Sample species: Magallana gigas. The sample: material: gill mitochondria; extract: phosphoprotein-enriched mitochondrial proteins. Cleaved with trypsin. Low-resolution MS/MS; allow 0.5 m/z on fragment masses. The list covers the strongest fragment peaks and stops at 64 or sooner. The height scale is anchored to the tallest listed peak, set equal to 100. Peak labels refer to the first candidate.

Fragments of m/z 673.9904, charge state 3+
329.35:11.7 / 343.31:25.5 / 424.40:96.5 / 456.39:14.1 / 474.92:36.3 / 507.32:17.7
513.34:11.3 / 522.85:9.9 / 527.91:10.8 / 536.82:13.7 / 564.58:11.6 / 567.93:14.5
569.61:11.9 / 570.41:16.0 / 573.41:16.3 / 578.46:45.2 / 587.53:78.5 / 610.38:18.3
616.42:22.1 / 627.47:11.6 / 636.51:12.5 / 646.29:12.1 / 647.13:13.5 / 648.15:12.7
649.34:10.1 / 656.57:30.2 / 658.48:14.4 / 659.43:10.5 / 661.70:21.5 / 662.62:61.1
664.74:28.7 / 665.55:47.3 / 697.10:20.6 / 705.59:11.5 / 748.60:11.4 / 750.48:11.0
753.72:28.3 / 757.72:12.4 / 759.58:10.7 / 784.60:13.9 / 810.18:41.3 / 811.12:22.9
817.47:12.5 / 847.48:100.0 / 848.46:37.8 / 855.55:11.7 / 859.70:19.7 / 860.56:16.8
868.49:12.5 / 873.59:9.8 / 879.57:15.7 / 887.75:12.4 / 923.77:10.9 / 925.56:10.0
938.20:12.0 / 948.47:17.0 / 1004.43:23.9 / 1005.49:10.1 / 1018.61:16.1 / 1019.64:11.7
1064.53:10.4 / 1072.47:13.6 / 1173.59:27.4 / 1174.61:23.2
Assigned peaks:
847.48 y8
424.40 y8 2+
587.53 b10 2+
578.46 b10-H2O 2+
848.46 y8 iso1
474.92 y9 2+
1173.59 b10
1174.61 b10 iso1
859.70 b15 2+
507.32 y5
948.47 y9
658.48 y12 2+
536.82 b9 2+
1072.47 b9
868.49 b7
757.72 b13 2+
705.59 b6
750.48 y7
923.77 b17 2+
925.56 b8
Top candidate: KQATFEYGFTPNEGFAGR
Certainty: 0.99
Next best: none in contention
Chemical formula: C92H130N24O28; Matched intensity: 44%; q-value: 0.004; Order taken from the database: K1-E6, N12-E13, G14-F15, A16-G17